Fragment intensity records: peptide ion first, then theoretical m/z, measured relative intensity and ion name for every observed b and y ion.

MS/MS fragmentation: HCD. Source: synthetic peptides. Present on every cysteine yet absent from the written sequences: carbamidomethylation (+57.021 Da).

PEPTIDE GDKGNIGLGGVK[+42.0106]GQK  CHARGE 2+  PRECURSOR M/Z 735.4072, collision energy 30
147.113(0.07)(y1)  275.171(0.01)(y2)  301.151(0.05)(b3)  332.193(0.20)(y3)  358.172(0.09)(b4)  472.215(0.17)(b5)  502.298(0.17)(y4)  585.299(0.29)(b6)
601.367(0.03)(y5)  642.321(0.05)(b7)  649.383(0.36)(y13++)  658.388(0.10)(y6)  706.896(0.03)(y14++)  715.410(0.48)(y7)  755.405(0.11)(b8)  812.426(0.03)(b9)
828.494(0.16)(y8)  869.448(0.02)(b10)  885.515(1.00)(y9)  968.516(0.06)(b11)  998.599(0.21)(y10)  1112.642(0.12)(y11)  1138.621(0.08)(b12)  1169.664(0.30)(y12)
1195.643(0.03)(b13)  1323.702(0.04)(b14)

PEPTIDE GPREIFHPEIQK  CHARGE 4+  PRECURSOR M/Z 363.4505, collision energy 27
147.113(0.20)(y1)  155.081(0.03)(b2)  156.095(0.03)(b3++)  220.616(0.06)(b4++)  259.153(0.02)(y4++)  275.171(0.12)(y2)  277.158(0.02)(b5++)  279.817(0.02)(b7+++)
307.679(1.00)(y5++)  311.183(0.10)(b3)  337.859(0.02)(y8+++)  376.208(0.17)(y6++)  388.255(0.21)(y3)  419.222(0.15)(b7++)  432.907(0.28)(y10+++)  440.225(0.22)(b4)
449.743(0.19)(y7++)  465.258(0.38)(y11+++)  467.748(0.02)(b8++)  506.285(0.11)(y8++)  517.298(0.19)(y4)  532.270(0.31)(b9++)  553.309(0.07)(b5)  570.806(0.03)(y9++)
588.812(0.05)(b10++)  614.351(0.93)(y5)  700.378(0.24)(b6)  751.410(0.03)(y6)  837.437(0.08)(b7)

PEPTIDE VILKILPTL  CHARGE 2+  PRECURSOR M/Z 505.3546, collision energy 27
132.102(0.43)(y1)  213.160(0.50)(b2)  330.202(0.36)(y3)  389.283(0.08)(b7++)  567.423(0.11)(b5)  680.507(0.55)(b6)  797.549(1.00)(y7)  878.607(0.26)(b8)

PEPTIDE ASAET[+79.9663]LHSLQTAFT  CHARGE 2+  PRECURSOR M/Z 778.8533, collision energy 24
120.066(0.03)(y1)  159.076(0.04)(b2)  230.114(0.05)(b3)  267.134(1.00)(y2)  338.171(0.06)(y3)  359.156(0.05)(b4)  439.219(0.12)(y4)  559.748(0.16)(b10++)
567.277(0.08)(y5)  610.271(0.47)(b11++)  645.790(0.63)(b12++)  699.819(0.11)(y12++)  790.313(0.11)(b7)  904.452(0.11)(y8)  990.429(0.13)(b9)  1118.488(0.38)(b10)
1219.535(0.14)(b11)  1290.573(0.70)(b12)  1437.641(0.04)(b13)

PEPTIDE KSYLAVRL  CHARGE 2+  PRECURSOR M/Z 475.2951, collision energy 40
132.102(0.05)(y1)  216.134(0.10)(b2)  288.203(0.12)(y2)  379.198(0.02)(b3)  387.271(0.10)(y3)  409.748(0.03)(b7++)  458.309(0.63)(y4)  571.393(0.40)(y5)
662.387(0.02)(b6)  734.456(0.52)(y6)  821.488(1.00)(y7)

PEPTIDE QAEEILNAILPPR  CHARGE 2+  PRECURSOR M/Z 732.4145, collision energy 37
175.119(0.22)(y1)  200.103(0.13)(b2)  272.172(0.08)(y2)  329.146(0.11)(b3)  369.224(1.00)(y3)  458.188(0.11)(b4)  482.309(0.29)(y4)  571.272(0.04)(b5)
595.393(0.19)(y5)  666.430(0.22)(y6)  780.473(0.55)(y7)  869.436(0.02)(b8)  893.557(0.80)(y8)  1006.641(0.31)(y9)  1135.683(0.23)(y10)  1264.726(0.29)(y11)
1335.763(0.07)(y12)

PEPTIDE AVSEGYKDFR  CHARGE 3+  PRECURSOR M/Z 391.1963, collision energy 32
171.113(0.10)(b2)  175.119(0.09)(y1)  283.158(0.04)(y4++)  322.187(1.00)(y2)  364.690(0.04)(y5++)  393.201(0.16)(y6++)  437.214(0.16)(y3)  457.722(0.04)(y7++)
501.238(0.17)(y8++)  550.772(0.01)(y9++)  565.309(0.16)(y4)  728.373(0.05)(y5)  785.394(0.26)(y6)  914.437(0.03)(y7)  1001.469(0.02)(y8)

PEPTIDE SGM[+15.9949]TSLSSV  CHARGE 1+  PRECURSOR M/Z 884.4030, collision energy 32
118.086(0.03)(y1)  145.061(0.03)(b2)  205.118(0.24)(y2)  292.096(1.00)(b3)  292.150(0.26)(y3)  393.144(0.68)(b4)  405.234(0.06)(y4)  480.176(0.68)(b5)
492.266(0.06)(y5)  593.260(0.35)(b6)  680.292(0.23)(b7)  767.324(0.08)(b8)

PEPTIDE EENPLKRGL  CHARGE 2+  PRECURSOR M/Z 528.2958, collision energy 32
189.123(0.02)(y2)  259.092(0.24)(b2)  342.232(0.49)(y6++)  345.224(0.19)(y3)  373.135(0.07)(b3)  399.253(0.43)(y7++)  434.238(0.02)(b7++)  462.749(0.18)(b8++)
463.775(0.12)(y8++)  470.188(0.02)(b4)  473.319(0.28)(y4)  586.404(0.16)(y5)  683.456(1.00)(y6)  797.499(0.30)(y7)  926.542(0.02)(y8)

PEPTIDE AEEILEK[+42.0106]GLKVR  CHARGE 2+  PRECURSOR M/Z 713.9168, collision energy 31
175.119(0.17)(y1)  201.087(0.52)(b2)  274.187(0.10)(y2)  330.130(0.80)(b3)  371.750(0.03)(y6++)  402.282(0.14)(y3)  436.272(0.02)(y7++)  443.214(0.26)(b4)
492.814(0.22)(y8++)  515.366(0.03)(y4)  549.356(0.27)(y9++)  556.298(0.06)(b5)  572.388(0.46)(y5)  613.877(0.27)(y10++)  678.398(0.11)(y11++)  685.340(0.03)(b6)
742.493(0.45)(y6)  871.536(0.78)(y7)  912.467(0.02)(b8)  984.620(1.00)(y8)  1097.704(0.27)(y9)  1226.747(0.20)(y10)  1252.715(0.02)(b11)